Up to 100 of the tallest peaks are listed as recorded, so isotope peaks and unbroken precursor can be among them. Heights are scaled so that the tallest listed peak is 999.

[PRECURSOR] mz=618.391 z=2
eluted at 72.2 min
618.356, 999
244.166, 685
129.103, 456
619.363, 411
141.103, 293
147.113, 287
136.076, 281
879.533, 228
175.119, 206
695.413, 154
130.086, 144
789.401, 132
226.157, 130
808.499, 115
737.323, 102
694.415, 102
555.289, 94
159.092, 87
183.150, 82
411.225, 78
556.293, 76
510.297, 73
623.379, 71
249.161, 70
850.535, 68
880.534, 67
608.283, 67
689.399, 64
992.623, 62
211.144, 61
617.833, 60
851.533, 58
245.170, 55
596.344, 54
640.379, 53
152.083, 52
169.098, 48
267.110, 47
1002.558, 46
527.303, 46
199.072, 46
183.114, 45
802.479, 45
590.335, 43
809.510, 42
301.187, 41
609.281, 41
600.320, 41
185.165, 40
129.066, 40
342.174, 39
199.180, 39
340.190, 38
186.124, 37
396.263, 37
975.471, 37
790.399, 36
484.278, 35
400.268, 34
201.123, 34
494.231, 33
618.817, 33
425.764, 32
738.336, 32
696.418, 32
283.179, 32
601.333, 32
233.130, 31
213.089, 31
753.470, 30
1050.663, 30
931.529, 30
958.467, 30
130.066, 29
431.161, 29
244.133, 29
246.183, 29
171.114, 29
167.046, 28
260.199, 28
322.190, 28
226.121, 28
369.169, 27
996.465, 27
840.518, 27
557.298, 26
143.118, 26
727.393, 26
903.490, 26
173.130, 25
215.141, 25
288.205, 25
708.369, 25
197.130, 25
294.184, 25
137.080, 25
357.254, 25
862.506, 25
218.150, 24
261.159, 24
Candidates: {"K[+57.0215]PIEAVLAIPK": "85%"}
Elemental formula: C58H102N14O15 | Calculated monoisotopic mass: 1234.7649 Da | Bonds covered: 9 of 10 | From protein: glutathione transferase (GST sigma, Q5CCJ4) | Taxon: Bombyx mori
Fragment ions: 129.103 y1-H2O | 130.086 y1-NH3 | 147.113 y1 | 226.157 y2-H2O | 244.166 y2 | 245.170 y2 isotope | 283.179 b2 | 340.190 internal PIE | 357.254 y3 | 396.263 b3 | 411.225 internal PIEA | 510.297 internal PIEAV | 596.344 b5 | 623.379 internal PIEAVL | 695.413 b6 | 696.418 b6 isotope | 808.499 b7 | 809.510 b7 isotope | 840.518 y8 | 862.506 b8-NH3 | 879.533 b8 | 880.534 b8 isotope | 992.623 b9 | 1050.663 y10

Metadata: The biological material was derived from Bombyx mori. Digest: trypsin. Instrument = Orbitrap Exploris 480; fragmentation = HCD.